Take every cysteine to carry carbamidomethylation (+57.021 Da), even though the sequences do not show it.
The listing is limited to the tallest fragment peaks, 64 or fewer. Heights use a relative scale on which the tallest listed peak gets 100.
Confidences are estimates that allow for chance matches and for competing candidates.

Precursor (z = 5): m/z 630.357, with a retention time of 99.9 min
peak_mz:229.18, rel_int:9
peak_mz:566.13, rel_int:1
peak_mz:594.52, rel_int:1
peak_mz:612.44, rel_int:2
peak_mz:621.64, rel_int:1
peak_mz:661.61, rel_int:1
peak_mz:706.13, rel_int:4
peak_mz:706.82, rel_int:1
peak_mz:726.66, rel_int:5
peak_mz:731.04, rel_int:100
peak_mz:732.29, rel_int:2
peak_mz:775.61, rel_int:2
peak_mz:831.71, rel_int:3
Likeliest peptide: ITSRIIRSSEDPNEDIVERNIRIIVPL (confidence 60%); alternatively something else (confidence 40%)
Neutral mass: 3146.749 Da
Peak assignments:
m/z 229.18: y2
m/z 706.13: y18-18^3+
m/z 726.66: b13-18^2+
m/z 775.61: y13^2+

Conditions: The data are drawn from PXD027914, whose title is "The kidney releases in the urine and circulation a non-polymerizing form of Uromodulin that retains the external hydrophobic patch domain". organism=Homo sapiens. Enzymatic digestion was performed using chymotrypsin. Note that fragmentation was by CID. The fragment scans are low resolution (about ±0.5 m/z).